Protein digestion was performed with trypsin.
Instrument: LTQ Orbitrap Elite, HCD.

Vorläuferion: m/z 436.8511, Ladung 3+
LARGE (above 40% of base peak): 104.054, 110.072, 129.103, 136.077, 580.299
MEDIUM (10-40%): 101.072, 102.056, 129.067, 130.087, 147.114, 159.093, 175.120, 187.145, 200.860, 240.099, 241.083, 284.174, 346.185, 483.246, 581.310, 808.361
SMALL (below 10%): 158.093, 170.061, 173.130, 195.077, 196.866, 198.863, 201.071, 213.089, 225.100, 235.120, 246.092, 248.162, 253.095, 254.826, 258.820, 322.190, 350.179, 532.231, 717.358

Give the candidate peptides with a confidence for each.
MNAC[+57.0215]DHPHGGGR 0.99

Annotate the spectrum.
immonium M: 104.054
immonium H: 110.072
y1-NH3: 158.093
y1: 175.120
DH-CO internal: 225.100
HP internal: 235.120
b2: 246.092
DH internal: 253.095
y4: 346.185
y5: 483.246
y10(2+): 532.231
y6: 580.299
y7: 717.358

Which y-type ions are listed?
y1, y4, y5, y6, y7 and y10.

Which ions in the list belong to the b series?
b2.

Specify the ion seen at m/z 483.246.
mz=483.246; ion=y5; description=the last 5 residues (HGGGR), charge 1+

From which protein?
Large ribosomal subunit protein uL2m (CAALFM_C300450CA, Q5A7P6), residues 313 to 324.